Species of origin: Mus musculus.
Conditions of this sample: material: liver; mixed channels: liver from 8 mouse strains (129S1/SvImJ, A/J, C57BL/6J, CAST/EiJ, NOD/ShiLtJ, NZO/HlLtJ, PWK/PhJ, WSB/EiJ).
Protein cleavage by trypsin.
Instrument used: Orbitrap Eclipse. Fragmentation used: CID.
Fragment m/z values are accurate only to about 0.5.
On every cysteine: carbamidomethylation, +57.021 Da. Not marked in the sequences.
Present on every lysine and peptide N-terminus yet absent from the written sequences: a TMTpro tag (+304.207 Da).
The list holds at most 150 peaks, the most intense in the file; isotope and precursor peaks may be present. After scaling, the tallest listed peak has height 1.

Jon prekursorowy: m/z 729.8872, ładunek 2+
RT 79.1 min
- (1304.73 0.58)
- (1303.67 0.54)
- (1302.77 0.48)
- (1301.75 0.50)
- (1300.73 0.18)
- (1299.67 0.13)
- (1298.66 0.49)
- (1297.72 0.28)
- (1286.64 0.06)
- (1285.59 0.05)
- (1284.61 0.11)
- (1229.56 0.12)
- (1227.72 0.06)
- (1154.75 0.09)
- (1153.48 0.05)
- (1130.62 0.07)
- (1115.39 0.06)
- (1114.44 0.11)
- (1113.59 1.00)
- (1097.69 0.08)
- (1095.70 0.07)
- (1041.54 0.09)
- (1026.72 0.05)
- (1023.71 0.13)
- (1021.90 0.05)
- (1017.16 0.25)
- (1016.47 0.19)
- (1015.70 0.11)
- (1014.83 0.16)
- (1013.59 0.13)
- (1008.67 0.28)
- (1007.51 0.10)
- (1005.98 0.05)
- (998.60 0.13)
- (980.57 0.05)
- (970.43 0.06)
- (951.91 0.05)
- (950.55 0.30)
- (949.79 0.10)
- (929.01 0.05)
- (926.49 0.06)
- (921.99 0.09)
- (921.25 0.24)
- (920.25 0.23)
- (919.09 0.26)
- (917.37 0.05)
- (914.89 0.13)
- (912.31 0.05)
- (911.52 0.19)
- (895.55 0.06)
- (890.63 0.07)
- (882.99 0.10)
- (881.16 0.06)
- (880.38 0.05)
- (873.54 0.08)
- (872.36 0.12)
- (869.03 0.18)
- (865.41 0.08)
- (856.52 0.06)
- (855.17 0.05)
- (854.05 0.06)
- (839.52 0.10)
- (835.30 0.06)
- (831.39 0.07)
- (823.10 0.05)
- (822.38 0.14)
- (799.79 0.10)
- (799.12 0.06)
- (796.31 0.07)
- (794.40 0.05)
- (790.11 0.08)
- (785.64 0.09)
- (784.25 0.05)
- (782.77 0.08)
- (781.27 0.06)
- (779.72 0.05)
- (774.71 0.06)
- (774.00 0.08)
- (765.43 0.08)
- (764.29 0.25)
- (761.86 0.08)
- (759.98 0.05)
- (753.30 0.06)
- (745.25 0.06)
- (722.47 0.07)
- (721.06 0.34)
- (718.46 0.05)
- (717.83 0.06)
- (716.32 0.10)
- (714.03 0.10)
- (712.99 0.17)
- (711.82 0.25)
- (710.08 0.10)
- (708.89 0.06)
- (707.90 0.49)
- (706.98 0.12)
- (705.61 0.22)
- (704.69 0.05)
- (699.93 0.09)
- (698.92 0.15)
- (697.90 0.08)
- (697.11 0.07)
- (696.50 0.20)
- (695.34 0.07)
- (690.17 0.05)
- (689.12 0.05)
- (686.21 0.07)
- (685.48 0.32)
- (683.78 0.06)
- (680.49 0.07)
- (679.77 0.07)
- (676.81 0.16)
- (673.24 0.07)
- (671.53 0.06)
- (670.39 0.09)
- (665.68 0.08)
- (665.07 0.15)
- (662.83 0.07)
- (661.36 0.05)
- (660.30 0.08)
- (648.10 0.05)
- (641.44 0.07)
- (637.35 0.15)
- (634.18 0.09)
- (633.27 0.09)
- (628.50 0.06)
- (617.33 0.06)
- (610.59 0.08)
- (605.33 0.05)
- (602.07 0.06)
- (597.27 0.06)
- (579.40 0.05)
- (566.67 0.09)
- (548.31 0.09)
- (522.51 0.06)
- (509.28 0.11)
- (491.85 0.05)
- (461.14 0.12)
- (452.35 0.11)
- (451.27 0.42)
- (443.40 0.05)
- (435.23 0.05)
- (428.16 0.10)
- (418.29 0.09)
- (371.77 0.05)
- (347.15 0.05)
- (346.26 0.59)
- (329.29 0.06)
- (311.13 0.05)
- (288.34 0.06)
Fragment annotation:
ion	m/z
y3	346.26
y4	461.14
b2	509.28
y5 or b3-H2O	548.31
a4	637.35
y6	695.34
precursor-H2O++	721.06
b5	764.29
b5 M+1	765.43
y7	794.40
b6	911.52
y9	950.55
b7-H2O	980.57
b7	998.60
y10	1097.69
b8	1113.59
b8 M+1	1114.44
b10	1284.61
b10 M+1	1285.59
Candidate sequences:
- GFGVVFSN[+0.9840]GNR	0.99
Formula: C59[13C]7H100N16[15N]2O19 | Theoretical neutral mass: 1457.7588 Da | Precursor error: +0.7 ppm | Explained intensity: 20% | Backbone bonds with an ion: 8 of 10 | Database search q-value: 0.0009 | From protein: Cytochrome P450 2C29 (Cyp2c29, Q64458) | Organism: Mus musculus | Stretches of unproven order: G3-V4, G9-N10